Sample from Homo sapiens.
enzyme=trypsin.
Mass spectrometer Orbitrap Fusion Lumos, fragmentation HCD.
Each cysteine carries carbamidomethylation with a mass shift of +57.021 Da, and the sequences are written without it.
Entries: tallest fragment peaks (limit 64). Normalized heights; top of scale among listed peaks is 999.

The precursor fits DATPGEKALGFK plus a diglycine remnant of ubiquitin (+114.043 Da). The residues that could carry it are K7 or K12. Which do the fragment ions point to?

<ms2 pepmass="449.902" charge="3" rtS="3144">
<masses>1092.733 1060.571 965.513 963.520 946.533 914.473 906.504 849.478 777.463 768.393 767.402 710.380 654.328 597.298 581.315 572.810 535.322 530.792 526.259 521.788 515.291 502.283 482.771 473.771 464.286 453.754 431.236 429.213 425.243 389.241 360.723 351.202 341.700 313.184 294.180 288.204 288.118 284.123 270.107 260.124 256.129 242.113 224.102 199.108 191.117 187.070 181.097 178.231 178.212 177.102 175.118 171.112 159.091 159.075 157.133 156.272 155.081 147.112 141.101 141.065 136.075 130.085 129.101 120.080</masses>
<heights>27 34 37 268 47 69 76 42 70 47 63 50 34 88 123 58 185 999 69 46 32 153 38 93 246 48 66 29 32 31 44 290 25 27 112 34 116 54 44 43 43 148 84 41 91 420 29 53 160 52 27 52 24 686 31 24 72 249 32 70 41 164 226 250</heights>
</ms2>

The signal assigned to y1 at 147.112, y3 at 351.202 and y4 at 464.286 is compatible with K7 and not with K12. site: K7 | peptide: DATPGEK(gg)ALGFK.

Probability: 99%
Identified fragments:
immonium F: 120.080
y1-H2O: 129.101
y1-NH3: 130.085
y1: 147.112
internal-PG: 155.081
a2: 159.075
internal-LG: 171.112
internal-TP-H2O: 181.097
b2: 187.070
internal-TP: 199.108
internal-TPG: 256.129
a3: 260.124
b3-H2O: 270.107
internal-PGE: 284.123
b3: 288.118
y2: 294.180
y3: 351.202
y7(2+): 453.754
y4: 464.286
y9-H2O(2+): 521.788
internal-PGEK(gg): 526.259
y9(2+): 530.792
y5: 535.322
y10(2+): 581.315
internal-PGEK(gg)A: 597.298
internal-PGEK(gg)AL: 710.380
y6: 777.463
y7: 906.504
y8: 963.520
y9: 1060.571